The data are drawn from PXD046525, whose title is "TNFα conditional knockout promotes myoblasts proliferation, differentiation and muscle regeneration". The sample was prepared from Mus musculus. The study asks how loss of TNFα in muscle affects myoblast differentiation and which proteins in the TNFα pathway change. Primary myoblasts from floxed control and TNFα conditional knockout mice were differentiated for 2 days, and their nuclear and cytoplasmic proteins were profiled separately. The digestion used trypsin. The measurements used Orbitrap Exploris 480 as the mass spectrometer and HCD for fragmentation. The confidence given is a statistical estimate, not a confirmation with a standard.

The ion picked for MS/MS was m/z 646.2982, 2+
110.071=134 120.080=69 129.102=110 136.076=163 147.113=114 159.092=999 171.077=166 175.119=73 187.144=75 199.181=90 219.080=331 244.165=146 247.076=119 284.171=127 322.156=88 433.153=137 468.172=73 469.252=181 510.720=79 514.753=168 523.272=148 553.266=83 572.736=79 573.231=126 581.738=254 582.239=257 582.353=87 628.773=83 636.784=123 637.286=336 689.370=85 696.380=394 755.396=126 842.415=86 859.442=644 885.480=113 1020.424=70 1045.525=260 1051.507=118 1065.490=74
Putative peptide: DMWYNLGQHK
Confidence: confident, 99%
Mods: none; Elemental formula: C58H82N16O16S; Bonds covered: 6 of 9; Protein: Dedicator of cytokinesis protein 1 (Dock1, Q8BUR4); Measured neutral mass: 1290.582 Da
Matched peaks:
110.071=134(H immonium) 120.080=69(none) 129.102=110(y1-H2O) 136.076=163(Y immonium) 147.113=114(y1) 159.092=999(W immonium) 171.077=166(none) 175.119=73(none) 187.144=75(none) 199.181=90(none) 219.080=331(a2) 244.165=146(none) 247.076=119(b2) 284.171=127(y2) 322.156=88(none) 433.153=137(b3) 468.172=73(none) 469.252=181(y4) 510.720=79(none) 514.753=168(y8-NH3 2+) 523.272=148(y8 2+) 553.266=83(none) 572.736=79(none) 573.231=126(none) 581.738=254(none) 582.239=257(none) 582.353=87(none) 628.773=83(none) 636.784=123(none) 637.286=336(precursor-H2O 2+) 689.370=85(none) 696.380=394(y6) 755.396=126(none) 842.415=86(y7-NH3) 859.442=644(y7) 885.480=113(none) 1020.424=70(none) 1045.525=260(y8) 1051.507=118(none) 1065.490=74(none)